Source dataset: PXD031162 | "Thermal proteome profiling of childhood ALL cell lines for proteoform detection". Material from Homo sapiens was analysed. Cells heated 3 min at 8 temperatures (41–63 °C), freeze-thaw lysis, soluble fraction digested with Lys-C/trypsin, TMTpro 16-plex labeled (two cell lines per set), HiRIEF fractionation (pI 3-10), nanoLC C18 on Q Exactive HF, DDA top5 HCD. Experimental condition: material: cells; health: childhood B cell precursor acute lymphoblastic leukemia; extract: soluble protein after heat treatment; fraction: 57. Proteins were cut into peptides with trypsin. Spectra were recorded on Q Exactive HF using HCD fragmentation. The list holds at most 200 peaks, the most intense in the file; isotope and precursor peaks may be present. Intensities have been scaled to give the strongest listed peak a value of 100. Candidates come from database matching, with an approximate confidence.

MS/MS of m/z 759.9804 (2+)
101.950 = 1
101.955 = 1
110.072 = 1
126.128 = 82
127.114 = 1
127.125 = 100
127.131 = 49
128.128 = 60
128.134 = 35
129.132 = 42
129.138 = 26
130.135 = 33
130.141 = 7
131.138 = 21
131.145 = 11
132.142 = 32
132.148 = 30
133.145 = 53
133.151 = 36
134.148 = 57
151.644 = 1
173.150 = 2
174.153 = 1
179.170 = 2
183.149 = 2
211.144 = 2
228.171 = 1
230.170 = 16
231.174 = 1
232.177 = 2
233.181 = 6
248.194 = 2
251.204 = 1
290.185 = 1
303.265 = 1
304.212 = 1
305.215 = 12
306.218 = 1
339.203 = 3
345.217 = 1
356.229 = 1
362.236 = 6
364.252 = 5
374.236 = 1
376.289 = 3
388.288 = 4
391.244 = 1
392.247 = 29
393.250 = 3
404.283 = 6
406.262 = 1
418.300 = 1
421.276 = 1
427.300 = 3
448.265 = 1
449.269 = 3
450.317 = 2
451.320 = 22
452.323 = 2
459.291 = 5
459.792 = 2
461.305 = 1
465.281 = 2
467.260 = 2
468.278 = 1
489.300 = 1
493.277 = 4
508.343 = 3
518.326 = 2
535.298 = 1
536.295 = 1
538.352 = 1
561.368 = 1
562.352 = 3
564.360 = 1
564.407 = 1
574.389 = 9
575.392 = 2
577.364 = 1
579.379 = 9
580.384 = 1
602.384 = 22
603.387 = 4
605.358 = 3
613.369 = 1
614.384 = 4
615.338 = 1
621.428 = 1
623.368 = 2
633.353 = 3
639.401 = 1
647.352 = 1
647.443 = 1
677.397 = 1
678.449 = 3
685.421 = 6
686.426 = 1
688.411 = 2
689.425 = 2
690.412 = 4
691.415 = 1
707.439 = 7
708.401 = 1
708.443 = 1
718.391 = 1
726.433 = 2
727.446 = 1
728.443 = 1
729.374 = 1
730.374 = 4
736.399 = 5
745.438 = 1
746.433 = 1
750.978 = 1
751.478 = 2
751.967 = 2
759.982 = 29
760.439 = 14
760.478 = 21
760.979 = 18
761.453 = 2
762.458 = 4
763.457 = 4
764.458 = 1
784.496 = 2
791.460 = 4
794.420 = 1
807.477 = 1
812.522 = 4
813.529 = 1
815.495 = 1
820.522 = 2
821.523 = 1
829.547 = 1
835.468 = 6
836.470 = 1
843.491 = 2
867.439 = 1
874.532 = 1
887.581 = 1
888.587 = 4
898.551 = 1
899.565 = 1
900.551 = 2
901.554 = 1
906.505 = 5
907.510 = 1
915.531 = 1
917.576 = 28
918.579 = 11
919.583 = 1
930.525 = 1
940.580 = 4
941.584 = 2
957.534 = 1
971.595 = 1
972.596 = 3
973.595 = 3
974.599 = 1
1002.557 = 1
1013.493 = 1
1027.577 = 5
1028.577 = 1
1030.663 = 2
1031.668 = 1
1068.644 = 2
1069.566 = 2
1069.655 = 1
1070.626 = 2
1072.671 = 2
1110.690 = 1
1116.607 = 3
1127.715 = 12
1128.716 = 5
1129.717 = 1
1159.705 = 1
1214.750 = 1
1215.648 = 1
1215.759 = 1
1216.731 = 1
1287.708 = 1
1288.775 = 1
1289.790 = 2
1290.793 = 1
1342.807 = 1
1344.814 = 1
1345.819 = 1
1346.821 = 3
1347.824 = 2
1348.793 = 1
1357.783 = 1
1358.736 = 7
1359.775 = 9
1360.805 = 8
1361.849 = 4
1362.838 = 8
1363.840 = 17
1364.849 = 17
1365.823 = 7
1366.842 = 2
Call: (tmtpro)-SPLPLQQK(tmtpro)
Probability: 99%
Other contenders: none found
Elemental formula: C57[13C]14H121N13[15N]4O18
Calculated monoisotopic mass: 1517.9427 Da
Precursor mass error: +2.4 ppm
Matched intensity: 76%
Backbone bonds with an ion: 7 of 7
Protein match: Mastermind-like protein 2 (MAML2, Q8IZL2)
Position in protein: 682-689
Precursor neutral mass: 1517.946 Da
Assignments: y1 = 451.32, y2 = 579.38, y3 = 707.44, y4 = 820.52, y5 = 917.58, y5^2 = 459.29, y6 = 1030.66, y7 = 1127.72, y7^2 = 564.36, b1 = 392.25, b2 = 489.30, b3 = 602.38, b5 = 812.52, b6 = 940.58, b7 = 1068.64, y2-H2O = 561.37, y2-NH3 = 562.35, y3-H2O = 689.43, y3-NH3 = 690.41, y5-NH3 = 900.55, y7-NH3 = 1110.69, a1 = 364.25, a2 = 461.31, a3 = 574.39, prec-H2O^2 = 750.98, prec^2 = 759.98, int(PL-CO) = 183.15, int(PL) = 211.14, int(PLQ) = 339.20, int(PLQQ) = 467.26, int(PLPLQQ) = 677.40, whole tag = 305.22, tag reporter = 126.13, tag reporter = 127.13, tag reporter = 127.13, tag reporter = 128.13, tag reporter = 128.13, tag reporter = 129.13, tag reporter = 129.14, tag reporter = 130.14, tag reporter = 130.14, tag reporter = 131.14, tag reporter = 131.15, tag reporter = 132.14, tag reporter = 132.15, tag reporter = 133.15, tag reporter = 133.15, tag reporter = 134.15, whole tag iso1 = 306.22, b1 iso1 = 393.25, y1 iso1 = 452.32, y5^2 iso1 = 459.79, a3 iso1 = 575.39, y2 iso1 = 580.38, b3 iso1 = 603.39, y3-NH3 iso1 = 691.42, y3 iso1 = 708.44, prec^2 iso1 = 760.48, prec^2 iso2 = 760.98, b5 iso1 = 813.53, y4 iso1 = 821.52, y5-NH3 iso1 = 901.55, y5 iso1 = 918.58, y5 iso2 = 919.58, b6 iso1 = 941.58, y6 iso1 = 1031.67, b7 iso1 = 1069.66, y7 iso1 = 1128.72, y7 iso2 = 1129.72
Another precursor seems to contribute: (tmtpro)-VNSMVAYK(tmtpro), 2+, precursor 760.45. Ions: b2 = 518.33, b3 = 605.36, y2 = 614.38, y3 = 685.42, b4 = 736.40, b5 = 835.47, b6 = 906.51, y5 = 915.53, y6 = 1002.56, b7 = 1069.57, y7 = 1116.61